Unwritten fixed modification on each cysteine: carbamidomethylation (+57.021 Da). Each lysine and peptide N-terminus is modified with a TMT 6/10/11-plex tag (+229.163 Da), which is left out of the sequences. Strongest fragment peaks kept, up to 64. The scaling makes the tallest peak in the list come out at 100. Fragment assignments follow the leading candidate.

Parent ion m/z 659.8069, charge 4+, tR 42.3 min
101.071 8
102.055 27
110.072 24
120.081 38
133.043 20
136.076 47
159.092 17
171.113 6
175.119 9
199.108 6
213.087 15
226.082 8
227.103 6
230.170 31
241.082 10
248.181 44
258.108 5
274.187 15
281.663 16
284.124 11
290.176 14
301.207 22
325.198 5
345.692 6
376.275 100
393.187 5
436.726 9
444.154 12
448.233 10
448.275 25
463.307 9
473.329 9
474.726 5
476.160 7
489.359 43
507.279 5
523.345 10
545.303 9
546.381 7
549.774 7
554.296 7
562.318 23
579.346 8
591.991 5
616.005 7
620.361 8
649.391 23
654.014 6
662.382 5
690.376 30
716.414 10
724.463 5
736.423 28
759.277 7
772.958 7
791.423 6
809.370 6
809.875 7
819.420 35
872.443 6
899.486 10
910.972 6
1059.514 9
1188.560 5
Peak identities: 376.275 is y1 +K | 489.359 is y2 +I | 649.391 is y3 +C | 325.198 is y3^2 | 736.423 is y4 +S | 899.486 is y5 +Y | 1059.514 is y6 +C | 1188.560 is y7 +E | 301.207 is b1 +A | 448.275 is b2 +F | 562.318 is b3 +N | 690.376 is b4 +Q | 819.420 is b5 +E | 662.382 is a4 | 791.423 is a5 | 199.108 is int EP-28 | 213.087 is int PD | 227.103 is int EP | 258.108 is int QE | 284.124 is int PDA | 444.154 is int PDAC | 476.160 is int CWE | 759.277 is int PDACWE | 101.071 is immonium Q | 102.055 is immonium E | 120.081 is immonium F | 133.043 is immonium C(cam) | 136.076 is immonium Y | 159.092 is immonium W | 230.170 is tag ion
Match: AFNQEPDACWECYSCIK
ID confidence: 99%
Not ruled out: -
PTMs: only the fixed ones
Elemental formula: C109[13C]8H172N26[15N]2O35S3
Theoretical neutral mass: 2635.1911 Da
Cleavages seen: 12 of 16
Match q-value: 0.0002
Source protein: Adenylyl-sulfate reductase subunit beta (aprB, A0A6P1ZM66)
Stretches of unproven order: P6-W10

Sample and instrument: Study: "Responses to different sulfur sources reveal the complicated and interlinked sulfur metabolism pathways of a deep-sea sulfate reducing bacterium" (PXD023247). organism=Oceanidesulfovibrio marinus. Recorded for this sample: run type: fraction series; strain: CS1; material: cells. Digestion enzyme: trypsin. Fragmentation was carried out by HCD, with Q Exactive Plus as the instrument.